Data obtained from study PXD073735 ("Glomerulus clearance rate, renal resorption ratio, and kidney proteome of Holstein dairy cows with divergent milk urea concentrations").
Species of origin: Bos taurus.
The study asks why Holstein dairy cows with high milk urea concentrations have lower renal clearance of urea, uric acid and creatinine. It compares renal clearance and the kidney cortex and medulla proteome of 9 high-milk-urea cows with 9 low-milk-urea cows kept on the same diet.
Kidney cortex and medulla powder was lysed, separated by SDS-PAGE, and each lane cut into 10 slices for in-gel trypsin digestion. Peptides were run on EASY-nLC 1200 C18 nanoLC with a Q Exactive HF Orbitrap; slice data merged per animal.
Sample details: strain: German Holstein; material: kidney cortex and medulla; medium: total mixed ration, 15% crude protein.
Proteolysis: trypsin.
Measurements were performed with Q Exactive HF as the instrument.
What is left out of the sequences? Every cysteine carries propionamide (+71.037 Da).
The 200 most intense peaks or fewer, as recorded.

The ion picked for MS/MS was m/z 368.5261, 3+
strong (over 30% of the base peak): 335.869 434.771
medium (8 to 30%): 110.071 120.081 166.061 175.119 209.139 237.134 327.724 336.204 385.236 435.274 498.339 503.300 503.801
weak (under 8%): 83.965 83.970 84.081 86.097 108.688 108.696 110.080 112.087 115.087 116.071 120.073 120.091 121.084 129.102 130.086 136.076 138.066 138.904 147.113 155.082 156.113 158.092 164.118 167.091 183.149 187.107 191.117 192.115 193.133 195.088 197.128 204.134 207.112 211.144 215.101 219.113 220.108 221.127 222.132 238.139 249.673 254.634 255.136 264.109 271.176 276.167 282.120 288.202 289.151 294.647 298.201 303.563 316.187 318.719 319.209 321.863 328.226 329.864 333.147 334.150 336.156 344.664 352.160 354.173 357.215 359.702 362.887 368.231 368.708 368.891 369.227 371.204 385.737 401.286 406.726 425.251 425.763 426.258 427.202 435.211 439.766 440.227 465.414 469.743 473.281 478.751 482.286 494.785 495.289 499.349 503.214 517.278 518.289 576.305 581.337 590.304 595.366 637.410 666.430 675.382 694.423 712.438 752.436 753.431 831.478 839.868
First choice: FSGHVSWVGK, probability 90%
Mass error: +0.4 ppm; Matched intensity: 11%; Protein: Acyl-coenzyme A thioesterase 9, mitochondrial (ACOT9, Q3SWX2); Position in protein: 165-174; Organism: Bos taurus; Measured neutral mass: 1102.556 Da; Order not shown by the fragments: S2-G3, V5-V8
Peak labels: 147.113 = y1; 204.134 = y2; 675.382 = y6; 406.726 = y7^2; 478.751 = y9^2; 215.101 = b4^2; 129.102 = y1-H2O; 130.086 = y1-NH3; 187.107 = y2-NH3; 469.743 = y9-H2O^2; 207.112 = a2; 84.081 = immonium K-NH3; 110.071 = immonium H; 120.081 = immonium F; 121.084 = immonium F iso1